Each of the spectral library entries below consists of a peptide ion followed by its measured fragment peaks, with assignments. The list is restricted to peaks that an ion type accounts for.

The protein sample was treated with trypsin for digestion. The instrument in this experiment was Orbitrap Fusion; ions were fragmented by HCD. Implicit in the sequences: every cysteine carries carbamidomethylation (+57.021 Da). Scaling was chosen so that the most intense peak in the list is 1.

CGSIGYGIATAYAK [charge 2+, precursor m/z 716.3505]
* 129.1021[0.44] "y1-H2O"
* 130.0862[0.23] "y1-NH3"
* 136.0755[0.59] "imm. Y"
* 147.1125[0.46] "y1"
* 201.1231[0.27] "y2-NH3"
* 218.0592[0.48] "b2"
* 218.1497[0.22] "y2"
* 287.0807[0.67] "b3-H2O"
* 305.0913[1.00] "b3"
* 381.2132[0.25] "y3"
* 624.3348[0.30] "y6"
* 794.4401[0.42] "y8"
* 957.5051[0.23] "y9"
* 1014.5240[0.86] "y10"
Est. probability: 0.99